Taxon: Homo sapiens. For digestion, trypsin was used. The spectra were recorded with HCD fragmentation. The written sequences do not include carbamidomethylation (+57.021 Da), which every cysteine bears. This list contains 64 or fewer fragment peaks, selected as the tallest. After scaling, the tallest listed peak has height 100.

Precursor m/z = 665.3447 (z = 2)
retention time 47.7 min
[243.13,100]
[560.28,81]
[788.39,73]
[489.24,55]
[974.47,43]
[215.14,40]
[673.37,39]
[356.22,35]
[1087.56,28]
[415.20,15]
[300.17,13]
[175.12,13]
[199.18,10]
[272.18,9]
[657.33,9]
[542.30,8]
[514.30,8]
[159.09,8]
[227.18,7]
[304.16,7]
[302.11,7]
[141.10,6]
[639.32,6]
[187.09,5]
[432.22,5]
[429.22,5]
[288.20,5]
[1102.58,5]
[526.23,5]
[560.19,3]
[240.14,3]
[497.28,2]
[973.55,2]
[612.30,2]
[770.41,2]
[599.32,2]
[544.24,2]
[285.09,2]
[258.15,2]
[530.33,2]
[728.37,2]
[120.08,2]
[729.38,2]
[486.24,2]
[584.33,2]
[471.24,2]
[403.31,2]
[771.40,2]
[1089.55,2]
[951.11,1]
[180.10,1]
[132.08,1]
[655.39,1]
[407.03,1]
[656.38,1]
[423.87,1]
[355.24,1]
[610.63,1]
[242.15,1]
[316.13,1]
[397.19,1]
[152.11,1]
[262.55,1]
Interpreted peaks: y_1 +R at 175.12 | y_2 +E at 304.16 | y_3 +Q at 432.22 | y_4 +G at 489.24 | y_5 +A at 560.28 | y_6 +I at 673.37 | y_7 +D at 788.39 | y_8 +W at 974.47 | y_9 +L at 1087.56 | b_2 +LQ[+0.9840] at 243.13 | b_3 +L at 356.22 | b_4 +W at 542.30 | b_5 +D at 657.33 | b_6 +I at 770.41 | y_3-NH3 at 415.20 | b_5-H2O at 639.32 | a_2 at 215.14 | a_4 at 514.30 | int IAG at 242.15 | int LW-CO at 272.18 | int LW at 300.17 | int WD at 302.11 | int Q[+0.9840]LW at 429.22 | int WDIA at 486.24 | int Q[+0.9840]LWD at 544.24 | imm. W at 159.09
Top candidate: LQ[+0.9840]LWDIAGQER
Chance of being right: 99%
Mods: deamidation on Q2
Molecular formula: C59H92N16O19
Cleavages seen: 9 of 10
Neutral mass: 1328.675 Da
Stretches of unproven order: L1-Q2